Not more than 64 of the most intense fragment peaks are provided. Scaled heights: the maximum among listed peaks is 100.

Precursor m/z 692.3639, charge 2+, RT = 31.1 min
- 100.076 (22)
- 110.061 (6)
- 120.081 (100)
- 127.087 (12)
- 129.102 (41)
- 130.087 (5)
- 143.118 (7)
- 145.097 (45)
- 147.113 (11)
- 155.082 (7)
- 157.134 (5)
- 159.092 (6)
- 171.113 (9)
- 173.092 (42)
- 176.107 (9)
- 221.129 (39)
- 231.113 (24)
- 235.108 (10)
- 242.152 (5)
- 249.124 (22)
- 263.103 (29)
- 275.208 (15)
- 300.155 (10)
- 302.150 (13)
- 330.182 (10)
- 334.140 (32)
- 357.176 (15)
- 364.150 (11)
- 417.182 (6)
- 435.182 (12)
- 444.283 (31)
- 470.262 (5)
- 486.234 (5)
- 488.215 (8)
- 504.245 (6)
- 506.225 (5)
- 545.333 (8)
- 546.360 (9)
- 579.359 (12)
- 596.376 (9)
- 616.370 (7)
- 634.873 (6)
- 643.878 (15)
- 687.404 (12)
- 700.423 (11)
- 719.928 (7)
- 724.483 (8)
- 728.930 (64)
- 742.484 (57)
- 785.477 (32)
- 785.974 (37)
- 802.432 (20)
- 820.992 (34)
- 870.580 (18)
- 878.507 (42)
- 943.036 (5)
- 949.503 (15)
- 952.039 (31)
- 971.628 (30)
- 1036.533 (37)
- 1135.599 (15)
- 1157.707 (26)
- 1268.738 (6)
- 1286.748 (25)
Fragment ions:
ion	m/z
imm(F)	120.081
y1-H2O	129.102
y1-NH3	130.087
y1	147.113
a2	221.129
b2-H2O	231.113
b2	249.124
b3-H2O	330.182
internal-FDA	334.140
internal-ATPS	357.176
y4	444.283
y5	545.333
y6	616.370
y7	687.404
y8	802.432
y9	949.503
y10	1036.533
y11	1135.599
Ranked matches:
  FTVSFDAATPSIK (99%)
PTMs: none
Theoretical neutral mass: 1382.7082 Da
Error: +3.7 ppm
Share of listed intensity explained: 36%
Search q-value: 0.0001
Protein: Small ribosomal subunit protein eS24 (rps24e, P61193)
Protein's organism: Methanococcus maripaludis
Stretches of unproven order: F1-T2, P10-I12
Another precursor seems to contribute: ATFDALGIEWTKPVGTIKK (3+), giving b2 173.092, y2 275.208, b5 506.225, y5 546.360, y7 742.484, y8 870.580, y9 971.628, y10 1157.707, y11 1286.748

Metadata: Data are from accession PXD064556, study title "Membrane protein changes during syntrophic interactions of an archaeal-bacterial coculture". The study covers Nitratidesulfovibrio vulgaris str. Hildenborough and Methanococcus maripaludis S2. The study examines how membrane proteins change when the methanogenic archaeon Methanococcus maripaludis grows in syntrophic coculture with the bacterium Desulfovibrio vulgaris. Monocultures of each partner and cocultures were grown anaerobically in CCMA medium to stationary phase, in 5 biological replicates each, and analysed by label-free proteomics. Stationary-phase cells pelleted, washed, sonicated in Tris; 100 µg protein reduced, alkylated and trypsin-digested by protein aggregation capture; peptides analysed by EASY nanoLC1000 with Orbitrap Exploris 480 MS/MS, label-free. The proteins had been digested by trypsin. Data were collected with HCD fragmentation on Orbitrap Exploris 480.